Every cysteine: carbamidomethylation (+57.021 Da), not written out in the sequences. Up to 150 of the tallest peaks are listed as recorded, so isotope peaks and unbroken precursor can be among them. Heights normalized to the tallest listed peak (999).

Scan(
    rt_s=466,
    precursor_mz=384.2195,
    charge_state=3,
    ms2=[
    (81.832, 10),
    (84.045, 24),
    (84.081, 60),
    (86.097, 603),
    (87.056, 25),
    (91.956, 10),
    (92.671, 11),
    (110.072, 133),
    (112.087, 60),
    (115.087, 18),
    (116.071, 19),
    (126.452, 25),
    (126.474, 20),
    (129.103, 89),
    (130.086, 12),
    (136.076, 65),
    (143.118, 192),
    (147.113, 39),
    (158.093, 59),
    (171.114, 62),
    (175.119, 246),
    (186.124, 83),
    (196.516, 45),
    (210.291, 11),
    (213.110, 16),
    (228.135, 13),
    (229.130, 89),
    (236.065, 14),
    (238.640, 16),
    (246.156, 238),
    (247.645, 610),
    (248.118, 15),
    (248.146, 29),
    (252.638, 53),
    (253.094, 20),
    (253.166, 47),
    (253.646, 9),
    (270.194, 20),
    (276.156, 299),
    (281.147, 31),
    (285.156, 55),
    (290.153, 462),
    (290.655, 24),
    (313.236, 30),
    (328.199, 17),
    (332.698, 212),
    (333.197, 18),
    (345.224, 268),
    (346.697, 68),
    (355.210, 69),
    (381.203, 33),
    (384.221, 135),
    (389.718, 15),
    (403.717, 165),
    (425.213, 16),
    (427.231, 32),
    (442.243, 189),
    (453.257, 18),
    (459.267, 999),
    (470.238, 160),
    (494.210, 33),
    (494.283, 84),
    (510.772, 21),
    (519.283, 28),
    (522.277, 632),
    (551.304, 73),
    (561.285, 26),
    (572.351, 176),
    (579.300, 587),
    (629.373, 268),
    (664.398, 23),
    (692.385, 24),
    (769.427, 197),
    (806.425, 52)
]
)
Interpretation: LRDHGLNVAR [high]
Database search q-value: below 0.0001 | From protein: Pyruvate kinase (SMACR_04927, A0A8S8ZME6) | Protein positions: 53-62 | Order taken from the database: D3-H4
Identified fragments: 86.097 [imm L/I], 87.056 [imm N], 110.072 [imm H], 112.087 [imm R-NH3], 143.118 [int GL-CO], 158.093 [y_1-NH3], 171.114 [int GL], 175.119 [y_1], 228.135 [int LN], 229.130 [y_2-NH3], 246.156 [y_2], 252.638 [b_4-H2O^2], 253.094 [int DH], 253.166 [b_2-NH3], 270.194 [b_2], 281.147 [b_5-H2O^2], 285.156 [int GLN], 290.153 [b_5^2], 290.655 [b_5^2+i], 328.199 [y_3-NH3], 345.224 [y_3], 346.697 [b_6^2], 384.221 [precursor^3], 403.717 [b_7^2], 442.243 [y_4-NH3], 459.267 [y_4], 494.283 [a_4], 510.772 [y_9-NH3^2], 519.283 [y_9^2], 522.277 [b_4], 551.304 [a_5], 561.285 [b_5-H2O], 572.351 [y_5], 579.300 [b_5], 629.373 [y_6], 692.385 [b_6], 806.425 [b_7]

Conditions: Origin (species): Sordaria macrospora. The sample: strain: R19027 (wild type); genotype: wild type; genome: PRJNA391581; material: mycelium; time: 7 days; medium: BMM liquid medium; method: trypsin digestion, pH 8. enzyme=trypsin.